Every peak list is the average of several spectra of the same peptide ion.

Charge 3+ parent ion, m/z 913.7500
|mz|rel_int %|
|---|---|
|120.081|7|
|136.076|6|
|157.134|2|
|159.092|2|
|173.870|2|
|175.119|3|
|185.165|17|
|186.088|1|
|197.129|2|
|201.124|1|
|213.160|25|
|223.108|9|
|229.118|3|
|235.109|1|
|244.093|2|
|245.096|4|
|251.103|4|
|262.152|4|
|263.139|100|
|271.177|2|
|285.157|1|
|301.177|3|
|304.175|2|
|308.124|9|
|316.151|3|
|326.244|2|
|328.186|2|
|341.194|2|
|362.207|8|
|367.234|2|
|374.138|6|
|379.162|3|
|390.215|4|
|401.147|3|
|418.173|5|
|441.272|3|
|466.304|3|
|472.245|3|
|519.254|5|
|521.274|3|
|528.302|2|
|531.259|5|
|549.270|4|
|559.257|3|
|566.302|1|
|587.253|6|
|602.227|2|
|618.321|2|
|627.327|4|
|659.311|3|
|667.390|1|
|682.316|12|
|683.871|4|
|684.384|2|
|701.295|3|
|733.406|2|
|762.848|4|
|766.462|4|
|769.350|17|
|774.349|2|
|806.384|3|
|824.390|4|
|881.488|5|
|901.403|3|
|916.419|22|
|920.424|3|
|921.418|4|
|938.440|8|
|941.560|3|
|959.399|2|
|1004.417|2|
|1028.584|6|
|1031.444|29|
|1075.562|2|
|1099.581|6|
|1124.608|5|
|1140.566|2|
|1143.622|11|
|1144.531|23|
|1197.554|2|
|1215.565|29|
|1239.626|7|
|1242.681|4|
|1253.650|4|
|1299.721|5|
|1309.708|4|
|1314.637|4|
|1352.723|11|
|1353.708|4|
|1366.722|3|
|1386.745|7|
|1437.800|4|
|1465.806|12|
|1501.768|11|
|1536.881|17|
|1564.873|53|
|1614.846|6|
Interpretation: SYGAGLQFNPM(ox)ENVALDFSYEQSR
Confidence in the match: 99%
Mods: oxidation on M11 | Calculated monoisotopic mass: 2738.2282 Da | Protein match: Outer membrane protein X (ompX, P0A917) | Taxon: Escherichia coli | Order not fixed by the main ion series: S1-Y2, G5-L6, Q7-F8, P10-N13
Ion assignments: 175.119 [y1] | 262.152 [y2] | 390.215 [y3] | 519.254 [y4] | 682.316 [y5] | 769.350 [y6] | 916.419 [y7] | 1031.444 [y8] | 1144.531 [y9] | 1215.565 [y10] | 1314.637 [y11] | 901.403 [y15(2+)] | 251.103 [b2] | 308.124 [b3] | 379.162 [b4] | 549.270 [b6] | 824.390 [b8] | 938.440 [b9] | 1197.554 [y10-18] | 418.173 [b5-18] | 531.259 [b6-18] | 659.311 [b7-18] | 806.384 [b8-18] | 920.424 [b9-18] | 921.418 [b9-17] | 223.108 [a2] | 521.274 [a6] | 186.088 [GAG internal] | 285.157 [NVA internal] | 374.138 [PM(ox)E internal] | 587.253 [PM(ox)ENV internal] | 120.081 [imm F] | 136.076 [imm Y]

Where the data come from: The biological material was derived from Escherichia coli. Fragmentation mode: HCD.